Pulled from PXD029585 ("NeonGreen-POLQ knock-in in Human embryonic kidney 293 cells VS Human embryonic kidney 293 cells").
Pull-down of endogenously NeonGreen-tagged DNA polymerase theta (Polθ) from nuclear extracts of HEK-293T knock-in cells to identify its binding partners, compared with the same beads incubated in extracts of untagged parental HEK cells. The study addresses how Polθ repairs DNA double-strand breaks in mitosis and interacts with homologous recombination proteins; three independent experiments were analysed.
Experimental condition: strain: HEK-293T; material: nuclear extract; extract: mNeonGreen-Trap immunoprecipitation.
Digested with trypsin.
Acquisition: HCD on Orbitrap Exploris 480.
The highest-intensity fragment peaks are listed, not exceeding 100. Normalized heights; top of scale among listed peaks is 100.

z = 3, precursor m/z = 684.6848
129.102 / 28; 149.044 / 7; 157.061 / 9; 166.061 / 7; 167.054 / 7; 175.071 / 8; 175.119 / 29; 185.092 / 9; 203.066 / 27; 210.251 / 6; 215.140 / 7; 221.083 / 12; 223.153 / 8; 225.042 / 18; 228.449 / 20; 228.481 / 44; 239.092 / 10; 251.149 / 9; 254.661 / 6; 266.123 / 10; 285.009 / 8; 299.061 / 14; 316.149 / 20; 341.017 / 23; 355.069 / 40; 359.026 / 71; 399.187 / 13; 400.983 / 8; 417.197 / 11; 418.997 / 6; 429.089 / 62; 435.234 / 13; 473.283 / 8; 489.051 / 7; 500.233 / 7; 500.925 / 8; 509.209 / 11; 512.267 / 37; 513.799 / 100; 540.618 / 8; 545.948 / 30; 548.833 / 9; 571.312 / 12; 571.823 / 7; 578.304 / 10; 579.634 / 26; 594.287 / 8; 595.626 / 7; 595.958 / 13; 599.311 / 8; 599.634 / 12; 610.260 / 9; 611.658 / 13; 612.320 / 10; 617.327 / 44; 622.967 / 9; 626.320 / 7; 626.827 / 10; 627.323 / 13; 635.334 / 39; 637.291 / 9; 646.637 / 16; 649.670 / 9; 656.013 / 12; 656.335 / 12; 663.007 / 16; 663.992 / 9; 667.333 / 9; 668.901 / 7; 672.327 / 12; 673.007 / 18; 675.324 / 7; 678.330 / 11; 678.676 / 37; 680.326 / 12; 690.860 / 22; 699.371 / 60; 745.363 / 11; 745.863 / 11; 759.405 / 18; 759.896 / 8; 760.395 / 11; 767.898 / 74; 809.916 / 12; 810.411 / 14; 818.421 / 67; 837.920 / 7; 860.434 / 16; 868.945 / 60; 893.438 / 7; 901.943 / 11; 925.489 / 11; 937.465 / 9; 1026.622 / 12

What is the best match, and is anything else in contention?
#1 SDLTTHQQDHLGKRPYR (very strong, 99%)

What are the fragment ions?
513.799: y8++
767.898: y12++
818.421: y13++
868.945: y14++
699.371: y11++
617.327: y15+++
635.334: y10++
678.676: prec-H2O+++
175.119: y1
203.066: b2
579.634: y14+++
690.860: y11-NH3++
316.149: b3
860.434: y14-NH3++
810.411: y13-NH3++ isotope
627.323: y10-NH3++ isotope
435.234: y3
399.187: b4-H2O
571.312: y9++
809.916: y13-NH3++
509.209: internal HQQD
925.489: y15++
417.197: b4
626.827: y10-NH3++
637.291: b6-H2O
175.071: a2
500.233: b5-H2O